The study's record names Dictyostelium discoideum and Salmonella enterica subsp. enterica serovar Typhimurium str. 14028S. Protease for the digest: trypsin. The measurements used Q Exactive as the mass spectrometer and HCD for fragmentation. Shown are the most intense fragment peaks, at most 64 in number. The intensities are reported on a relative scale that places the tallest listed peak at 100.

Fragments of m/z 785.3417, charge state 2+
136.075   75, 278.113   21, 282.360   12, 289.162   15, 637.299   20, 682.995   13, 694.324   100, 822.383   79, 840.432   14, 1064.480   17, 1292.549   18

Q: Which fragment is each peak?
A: y(2)+ +NR (289.162), y(5)+ +GYQ (637.299), y(6)+ +G (694.324), y(7)+ +Q (822.383), y(9)+ +NQ (1064.480), y(11)+ +NN (1292.549), b(2)+ +YN (278.113), imm(Y) (136.075)

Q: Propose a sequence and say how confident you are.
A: YNNNNQQGGYQNR
How sure: 0.99

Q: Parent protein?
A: Uncharacterized protein (DDB_G0290541, Q54FX9, Dictyostelium discoideum), residues 134 to 146.

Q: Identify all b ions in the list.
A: b2.